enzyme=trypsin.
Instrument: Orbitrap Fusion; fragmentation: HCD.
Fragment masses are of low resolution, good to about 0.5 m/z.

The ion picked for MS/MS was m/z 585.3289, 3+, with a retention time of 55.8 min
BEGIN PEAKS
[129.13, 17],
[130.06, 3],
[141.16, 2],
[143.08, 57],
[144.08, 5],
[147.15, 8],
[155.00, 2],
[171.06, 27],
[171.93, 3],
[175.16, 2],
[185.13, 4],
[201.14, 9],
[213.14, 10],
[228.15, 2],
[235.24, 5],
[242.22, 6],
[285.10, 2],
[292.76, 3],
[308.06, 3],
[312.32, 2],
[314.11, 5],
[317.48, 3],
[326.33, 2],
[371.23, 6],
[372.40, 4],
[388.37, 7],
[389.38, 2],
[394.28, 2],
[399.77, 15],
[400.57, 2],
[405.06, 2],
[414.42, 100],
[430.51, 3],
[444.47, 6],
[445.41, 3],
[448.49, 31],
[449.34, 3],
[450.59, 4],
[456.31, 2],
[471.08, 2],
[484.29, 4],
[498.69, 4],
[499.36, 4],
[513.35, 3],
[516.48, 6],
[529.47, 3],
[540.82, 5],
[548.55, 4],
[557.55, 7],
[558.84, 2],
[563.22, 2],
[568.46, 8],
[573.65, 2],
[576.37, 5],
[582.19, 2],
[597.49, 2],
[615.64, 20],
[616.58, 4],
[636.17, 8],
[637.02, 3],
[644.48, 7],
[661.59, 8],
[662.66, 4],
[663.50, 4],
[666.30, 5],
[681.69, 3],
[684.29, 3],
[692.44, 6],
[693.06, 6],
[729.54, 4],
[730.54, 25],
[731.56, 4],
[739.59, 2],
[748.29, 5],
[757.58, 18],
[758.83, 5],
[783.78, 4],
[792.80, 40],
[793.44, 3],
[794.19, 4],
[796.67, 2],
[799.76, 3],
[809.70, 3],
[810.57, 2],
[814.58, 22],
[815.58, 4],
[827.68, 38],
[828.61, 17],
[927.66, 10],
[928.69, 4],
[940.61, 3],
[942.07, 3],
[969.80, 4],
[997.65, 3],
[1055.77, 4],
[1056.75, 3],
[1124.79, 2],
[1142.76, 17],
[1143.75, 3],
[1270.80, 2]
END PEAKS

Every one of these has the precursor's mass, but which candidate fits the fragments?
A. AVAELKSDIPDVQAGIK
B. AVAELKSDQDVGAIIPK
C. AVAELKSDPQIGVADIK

A

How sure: 99%
Annotation: 129.13 (y1-H2O), 143.08 (a2), 147.15 (y1), 171.06 (b2), 317.48 (y3), 388.37 (y4), 389.38 (y4 M+1), 414.42 (y8^2), 471.08 (y9^2), 484.29 (b5), 516.48 (y5), 615.64 (y6), 616.58 (y6 M+1), 636.17 (y12^2), 730.54 (y7), 731.56 (y7 M+1), 792.80 (y15^2), 814.58 (b8), 815.58 (b8 M+1), 827.68 (y8), 828.61 (y8 M+1), 927.66 (b9), 928.69 (b9 M+1), 940.61 (y9), 1055.77 (y10), 1142.76 (y11), 1143.75 (y11 M+1), 1270.80 (y12)